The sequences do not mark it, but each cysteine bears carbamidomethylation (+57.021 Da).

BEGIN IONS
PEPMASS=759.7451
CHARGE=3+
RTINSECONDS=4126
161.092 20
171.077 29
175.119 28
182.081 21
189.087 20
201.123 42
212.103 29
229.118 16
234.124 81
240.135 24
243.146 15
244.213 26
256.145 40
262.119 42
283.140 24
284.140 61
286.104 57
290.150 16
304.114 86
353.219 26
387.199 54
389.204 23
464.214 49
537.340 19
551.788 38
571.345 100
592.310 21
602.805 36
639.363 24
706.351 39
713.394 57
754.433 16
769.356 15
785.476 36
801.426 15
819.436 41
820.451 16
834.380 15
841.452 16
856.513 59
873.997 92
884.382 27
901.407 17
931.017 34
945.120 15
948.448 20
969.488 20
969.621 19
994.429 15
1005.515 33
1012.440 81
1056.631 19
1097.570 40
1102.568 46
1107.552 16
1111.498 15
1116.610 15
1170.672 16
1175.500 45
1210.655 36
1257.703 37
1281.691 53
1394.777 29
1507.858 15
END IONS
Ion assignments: 175.119 (y1 +R), 387.199 (y3 +PD), 713.394 (y6 +PTK), 841.452 (y7 +Q), 1097.570 (y9 +QQ), 1210.655 (y10 +L), 1281.691 (y11 +A), 1394.777 (y12 +L), 1507.858 (y13 +L), 754.433 (y13++), 873.997 (y16++ +PAA), 931.017 (y17++ +N), 189.087 (b2 +ST), 304.114 (b3 +D), 171.077 (b2-H2O), 286.104 (b3-H2O), 161.092 (a2), 240.135 (int PAA), 283.140 (int NPA), 353.219 (int PAAL), 537.340 (int PAALLA)
Top candidate: STDINPAALLALQQQPTKPDR, 99%
Mods: none; Elemental formula: C98H165N29O33; Calculated monoisotopic mass: 2276.2125 Da; Explained intensity: 36%; Backbone bonds with an ion: 13 of 20; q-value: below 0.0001; Residues whose order the peaks leave open: S1-T2, P6-A8, P16-K18, P19-D20
Likely also present: NFSNSLATIPEVVK/2 at m/z 759.91, with 262.119 (b2), 571.345 (y5), 785.476 (y7), 856.513 (y8), 1056.631 (y10), 1170.672 (y11), 1257.703 (y12)

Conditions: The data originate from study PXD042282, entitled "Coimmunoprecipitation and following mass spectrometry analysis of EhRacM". The sample derives from Entamoeba histolytica HM-1:IMSS. Conditions of this sample: strain: HM-1:IMSS; material: trophozoites; genotype: HA-EhRacM overexpression; treatment: DSP crosslinking; medium: BIS medium; extract: anti-HA co-immunoprecipitation eluate. Enzymatic digestion was performed using trypsin. The peptides were measured on Orbitrap Fusion Lumos.